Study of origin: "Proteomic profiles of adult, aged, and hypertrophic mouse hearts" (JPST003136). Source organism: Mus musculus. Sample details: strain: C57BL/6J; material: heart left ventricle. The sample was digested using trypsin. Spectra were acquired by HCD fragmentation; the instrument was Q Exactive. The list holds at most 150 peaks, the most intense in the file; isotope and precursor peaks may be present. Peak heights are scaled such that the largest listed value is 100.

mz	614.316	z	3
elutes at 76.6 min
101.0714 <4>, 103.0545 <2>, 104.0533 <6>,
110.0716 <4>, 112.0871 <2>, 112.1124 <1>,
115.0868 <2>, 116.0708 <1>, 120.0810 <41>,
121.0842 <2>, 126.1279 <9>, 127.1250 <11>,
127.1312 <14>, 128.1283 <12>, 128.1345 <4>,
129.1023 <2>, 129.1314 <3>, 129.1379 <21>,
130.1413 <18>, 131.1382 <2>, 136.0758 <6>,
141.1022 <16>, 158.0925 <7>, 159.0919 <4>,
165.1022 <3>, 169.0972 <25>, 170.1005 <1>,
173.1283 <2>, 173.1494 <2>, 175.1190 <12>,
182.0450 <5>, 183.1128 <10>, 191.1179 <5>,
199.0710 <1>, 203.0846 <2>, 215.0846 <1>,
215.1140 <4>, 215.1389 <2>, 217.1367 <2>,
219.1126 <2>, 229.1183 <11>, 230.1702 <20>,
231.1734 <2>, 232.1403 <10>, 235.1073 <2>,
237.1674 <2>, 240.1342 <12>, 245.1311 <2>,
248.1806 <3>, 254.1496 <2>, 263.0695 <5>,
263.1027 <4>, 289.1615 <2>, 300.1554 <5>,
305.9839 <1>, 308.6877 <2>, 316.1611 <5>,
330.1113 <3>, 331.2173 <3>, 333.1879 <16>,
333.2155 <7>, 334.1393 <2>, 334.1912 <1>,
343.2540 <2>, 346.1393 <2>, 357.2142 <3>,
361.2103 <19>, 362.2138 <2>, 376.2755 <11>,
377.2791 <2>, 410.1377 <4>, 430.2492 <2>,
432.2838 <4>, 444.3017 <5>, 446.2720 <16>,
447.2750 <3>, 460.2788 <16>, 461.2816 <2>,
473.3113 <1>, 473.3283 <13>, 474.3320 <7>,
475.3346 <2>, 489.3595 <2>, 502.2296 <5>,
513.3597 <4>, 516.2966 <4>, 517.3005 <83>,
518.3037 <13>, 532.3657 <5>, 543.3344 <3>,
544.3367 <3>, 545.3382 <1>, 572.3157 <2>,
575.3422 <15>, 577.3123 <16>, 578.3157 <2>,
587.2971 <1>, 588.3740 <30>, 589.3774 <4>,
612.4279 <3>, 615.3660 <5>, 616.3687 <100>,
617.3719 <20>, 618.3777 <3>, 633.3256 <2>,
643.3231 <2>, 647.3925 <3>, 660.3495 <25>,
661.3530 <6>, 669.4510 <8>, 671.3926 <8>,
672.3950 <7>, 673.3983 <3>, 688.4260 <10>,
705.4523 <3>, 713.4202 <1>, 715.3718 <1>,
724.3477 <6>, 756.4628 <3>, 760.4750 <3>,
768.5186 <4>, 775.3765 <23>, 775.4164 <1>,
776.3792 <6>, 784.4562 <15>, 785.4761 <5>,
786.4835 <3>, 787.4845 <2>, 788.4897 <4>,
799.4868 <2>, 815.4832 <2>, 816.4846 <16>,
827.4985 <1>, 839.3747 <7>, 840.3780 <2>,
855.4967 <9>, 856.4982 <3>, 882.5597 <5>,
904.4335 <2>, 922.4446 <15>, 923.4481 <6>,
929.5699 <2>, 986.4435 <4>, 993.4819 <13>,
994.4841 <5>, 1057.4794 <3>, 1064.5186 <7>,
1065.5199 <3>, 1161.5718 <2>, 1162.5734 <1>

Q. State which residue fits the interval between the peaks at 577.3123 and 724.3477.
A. The separation is 147.0354, consistent with methionine (M) with oxidation at residue mass 147.0354.

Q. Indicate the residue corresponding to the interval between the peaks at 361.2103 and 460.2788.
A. The residue mass of valine (V) is 99.0684, which matches the gap of 99.0685.

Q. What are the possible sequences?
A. [+229.1629]-MVGVPAAFDM[+15.9949]MLTGR (98%)

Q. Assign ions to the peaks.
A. Imm-M at 104.0533; Imm-R-NH3 at 112.0871; Imm-F at 120.0810; Imm-F isotope at 121.0842; reporter at 126.1279; reporter at 127.1250; reporter at 127.1312; reporter at 128.1283; reporter at 128.1345; reporter at 129.1314; reporter at 129.1379; reporter at 130.1413; reporter at 131.1382; int. PA-CO at 141.1022; y1-NH3 at 158.0925; int. PA at 169.0972; int. PA isotope at 170.1005; y1 at 175.1190; int. AF-CO at 191.1179; y2-NH3 at 215.1140; int. LT at 215.1389; int. ML-CO at 217.1367; int. AF at 219.1126; intact tag at 230.1702; intact tag isotope at 231.1734; y2 at 232.1403; int. FD-CO at 235.1073; int. PAA at 240.1342; int. ML at 245.1311; int. GVP at 254.1496; int. DM[+15.9949] at 263.0695; int. FD at 263.1027; y5^2+ at 289.1615; y3-NH3 at 316.1611; y3 at 333.1879; a1 at 333.2155; int. AFD at 334.1393; y3 isotope at 334.1912; b1 at 361.2103; b1 isotope at 362.2138; int. FDM[+15.9949] at 410.1377; a2 at 432.2838; y4 at 446.2720; y4 isotope at 447.2750; b2 at 460.2788; b2 isotope at 461.2816; int. PAAFD at 502.2296; b3 at 517.3005; b3 isotope at 518.3037; y5 at 577.3123; y5 isotope at 578.3157; a4 at 588.3740; a4 isotope at 589.3774; b4 at 616.3687; b4 isotope at 617.3719; b4 2nd isotope at 618.3777; y6-CH4SO at 660.3495; y6-CH4SO isotope at 661.3530; b5 at 713.4202; y6 at 724.3477; a6 at 756.4628; y7-CH4SO at 775.3765; y7-CH4SO isotope at 776.3792; b6 at 784.4562; a7 at 827.4985; y7 at 839.3747; y7 isotope at 840.3780; b7 at 855.4967; b7 isotope at 856.4982; y8-CH4SO at 922.4446; y8-CH4SO isotope at 923.4481; y8 at 986.4435; y9-CH4SO at 993.4819; y9-CH4SO isotope at 994.4841; y9 at 1057.4794; y10-CH4SO at 1064.5186; y10-CH4SO isotope at 1065.5199; y11-CH4SO at 1161.5718; y11-CH4SO isotope at 1162.5734

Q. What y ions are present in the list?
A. y1, y2, y3, y4, y5, y6, y7, y8 and y9.

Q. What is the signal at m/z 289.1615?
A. At m/z 289.1615 the ion is y5^2+, which denotes the last 5 residues (MLTGR), charge 2+.

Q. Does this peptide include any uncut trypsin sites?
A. The peptide contains none.

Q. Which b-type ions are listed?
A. b1, b2, b3, b4, b5, b6 and b7.